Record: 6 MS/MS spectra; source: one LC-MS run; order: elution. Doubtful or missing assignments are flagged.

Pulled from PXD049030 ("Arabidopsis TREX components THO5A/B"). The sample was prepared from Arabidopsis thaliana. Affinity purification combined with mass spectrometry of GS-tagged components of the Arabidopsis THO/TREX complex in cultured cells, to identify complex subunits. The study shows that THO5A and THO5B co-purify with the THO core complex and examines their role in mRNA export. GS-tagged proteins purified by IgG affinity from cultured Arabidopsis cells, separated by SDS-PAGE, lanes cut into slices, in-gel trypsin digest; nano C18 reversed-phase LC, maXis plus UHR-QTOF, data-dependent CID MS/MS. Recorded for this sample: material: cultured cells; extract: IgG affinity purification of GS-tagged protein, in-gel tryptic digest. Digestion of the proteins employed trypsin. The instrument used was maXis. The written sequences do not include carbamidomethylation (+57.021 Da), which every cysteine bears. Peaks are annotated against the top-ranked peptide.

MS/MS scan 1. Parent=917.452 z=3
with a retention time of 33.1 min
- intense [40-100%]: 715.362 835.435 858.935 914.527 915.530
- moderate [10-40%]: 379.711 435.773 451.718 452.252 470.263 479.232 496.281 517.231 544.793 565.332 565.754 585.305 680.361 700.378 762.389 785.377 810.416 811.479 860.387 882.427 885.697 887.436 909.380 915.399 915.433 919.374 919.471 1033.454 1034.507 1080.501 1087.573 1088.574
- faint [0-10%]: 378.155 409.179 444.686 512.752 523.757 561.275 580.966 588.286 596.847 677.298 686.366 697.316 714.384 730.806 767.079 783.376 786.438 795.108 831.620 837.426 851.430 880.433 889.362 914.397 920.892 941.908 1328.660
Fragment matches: y6 at 686.366; y8 +NS at 887.436; y13 at 1328.660; y16^2 +PPP at 810.416; y17^2 +P at 858.935; b5 at 561.275; b8^2 +PM(+15.99)P at 451.718; b9 +M at 1033.454; b9^2 at 517.231; b10^2 +P at 565.754
Candidate: HPTPQPM(+15.99)PMPPPPPSVSANSAQSQPR at M+1 - 25% or HPTPQPMPM(+15.99)PPPPPSVSANSAQSQPR at M+1 - 10%
These differ only in where the modification sits.

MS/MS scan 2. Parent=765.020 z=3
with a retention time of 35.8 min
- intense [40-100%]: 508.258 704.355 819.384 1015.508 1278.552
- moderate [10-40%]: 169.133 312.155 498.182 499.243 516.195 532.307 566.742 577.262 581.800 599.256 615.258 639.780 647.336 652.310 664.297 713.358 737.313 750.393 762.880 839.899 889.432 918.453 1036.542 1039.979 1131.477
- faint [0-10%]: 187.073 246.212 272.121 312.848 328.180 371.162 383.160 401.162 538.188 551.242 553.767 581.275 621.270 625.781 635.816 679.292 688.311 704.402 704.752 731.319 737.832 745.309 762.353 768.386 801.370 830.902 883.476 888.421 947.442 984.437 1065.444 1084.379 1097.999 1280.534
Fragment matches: y5 at 532.307; y6 +N(+0.98) at 647.336; y7 +G at 704.355; y8 +D at 819.384; y9 +V at 918.453; y10 +P at 1015.508; y10^2 at 508.258; y11^2 +F at 581.800; y16^2 at 839.899; y17^2 +V at 889.432; y20^2 +GED at 1039.979; b3 +VDG at 272.121; b4 +E at 401.162; b5 +D at 516.195; b6 +V at 615.258; b11 at 1131.477; b12 +F at 1278.552; b12^2 at 639.780; b13^2 +P at 688.311; b14^2 +V at 737.832; y8-H2O at 801.370; y10-H2O^2 at 499.243; y16-H2O^2 at 830.902; b4-H2O at 383.160; b5-H2O at 498.182; b10-H2O at 984.437; b13-H2O^2 at 679.292; b21-NH3^2 at 1065.444; int. GE at 187.073; int. PVD at 312.155
Candidate: VDGEDVSKDGEFPVDGN(+0.98)GTQVK - 98%
Modified residues: deamidation on N17; Formula: C96H149N25O40; Bonds covered: 12 of 21

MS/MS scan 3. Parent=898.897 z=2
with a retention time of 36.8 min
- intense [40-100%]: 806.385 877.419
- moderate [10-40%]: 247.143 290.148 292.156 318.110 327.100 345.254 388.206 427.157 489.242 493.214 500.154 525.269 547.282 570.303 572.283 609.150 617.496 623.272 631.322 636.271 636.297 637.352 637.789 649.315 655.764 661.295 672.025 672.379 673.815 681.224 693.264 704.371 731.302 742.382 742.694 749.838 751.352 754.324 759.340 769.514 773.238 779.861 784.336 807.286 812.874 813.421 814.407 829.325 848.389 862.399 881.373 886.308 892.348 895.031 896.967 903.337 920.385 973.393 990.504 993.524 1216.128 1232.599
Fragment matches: y2 +DR at 290.148; y4 +AQ at 489.242; y5 +M(+15.99) at 636.271; y7 +GL at 806.385; y8 +A at 877.419; y9 +L at 990.504; y11 +NQ at 1232.599; y14^2 +YNN(+0.98) at 812.874; b7 at 807.286; b8 +L at 920.385; y7-CH4SO at 742.382; y8-CH4SO at 813.421; b3-H2O at 318.110; b8-NH3 at 903.337; b9-H2O at 973.393
Candidate: GDYNN(+0.98)NQLAGLM(+15.99)AQDR - 65% or GDYN(+0.98)NNQLAGLM(+15.99)AQDR - 30%
These differ only in where the modification sits.

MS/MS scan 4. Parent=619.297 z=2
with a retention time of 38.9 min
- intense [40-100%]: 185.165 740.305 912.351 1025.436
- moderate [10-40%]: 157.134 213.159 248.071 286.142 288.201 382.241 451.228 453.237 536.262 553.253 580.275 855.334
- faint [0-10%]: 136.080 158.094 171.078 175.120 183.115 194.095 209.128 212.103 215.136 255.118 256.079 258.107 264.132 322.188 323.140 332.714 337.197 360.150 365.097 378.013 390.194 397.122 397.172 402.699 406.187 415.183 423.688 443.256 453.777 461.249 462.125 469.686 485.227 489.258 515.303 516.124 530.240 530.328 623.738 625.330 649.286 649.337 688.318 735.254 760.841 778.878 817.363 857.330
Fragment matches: y1 +R at 175.120; y2 +F at 322.188; y3 +E at 451.228; y4 +E at 580.275; y5 +C at 740.305; y6 +D at 855.334; y7 +G at 912.351; y8 +L at 1025.436; b2 +LV at 213.159; y1-NH3 at 158.094; a2 at 185.165; int. LGD at 286.142
Candidate: LVLGDCEEFR - 99%
Modified residues: only the fixed ones; Formula: C53H84N14O18S; Bonds covered: 8 of 9

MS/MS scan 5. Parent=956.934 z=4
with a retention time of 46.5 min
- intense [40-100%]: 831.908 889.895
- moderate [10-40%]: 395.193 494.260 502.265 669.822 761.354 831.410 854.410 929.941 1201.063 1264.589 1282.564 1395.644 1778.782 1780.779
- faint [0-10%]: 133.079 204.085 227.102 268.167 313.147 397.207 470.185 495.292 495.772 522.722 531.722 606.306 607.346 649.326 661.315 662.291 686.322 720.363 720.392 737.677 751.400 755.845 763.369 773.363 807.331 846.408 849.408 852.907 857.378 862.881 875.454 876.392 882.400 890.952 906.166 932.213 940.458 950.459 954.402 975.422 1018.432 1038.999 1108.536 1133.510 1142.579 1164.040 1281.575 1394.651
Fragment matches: y4 at 502.265; y5 +F at 649.326; y6 +A at 720.363; y7 +E at 849.408; y16^2 at 929.941; y23^2 at 1264.589; y26^3 +SAY at 950.459; b8 at 807.331; b10 +PA at 975.422; y7-H2O at 831.410
Candidate: QGNFADSSPASAYGAGQIQDPHSDFQGQLEAFTPER at M+1 - 55%

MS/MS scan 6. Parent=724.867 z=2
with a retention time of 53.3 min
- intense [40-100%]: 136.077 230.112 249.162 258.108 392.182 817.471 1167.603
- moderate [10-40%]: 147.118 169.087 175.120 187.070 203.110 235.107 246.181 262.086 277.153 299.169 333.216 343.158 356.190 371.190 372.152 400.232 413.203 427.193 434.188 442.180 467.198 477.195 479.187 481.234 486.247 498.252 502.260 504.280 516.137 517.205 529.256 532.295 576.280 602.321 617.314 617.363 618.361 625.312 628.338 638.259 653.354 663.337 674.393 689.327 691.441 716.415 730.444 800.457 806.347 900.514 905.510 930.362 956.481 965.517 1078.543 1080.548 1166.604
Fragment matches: y2 +VK at 246.181; y6 at 716.415; y7 +T at 817.471; y9 +NM(+15.99) at 1078.543; b2 +(+42.01)-SG at 187.070; b3 +A at 258.108; b4 +L at 371.190; y7-H2O^2 at 400.232; a3 at 230.112; int. ALN at 299.169; int. GALN at 356.190
Candidate: (+42.01)-SGALNM(+15.99)TLDEIVK - 85%
Modified residues: acetylation on the N-terminus and oxidation on M6; Formula: C61H105N15O23S; Bonds covered: 6 of 12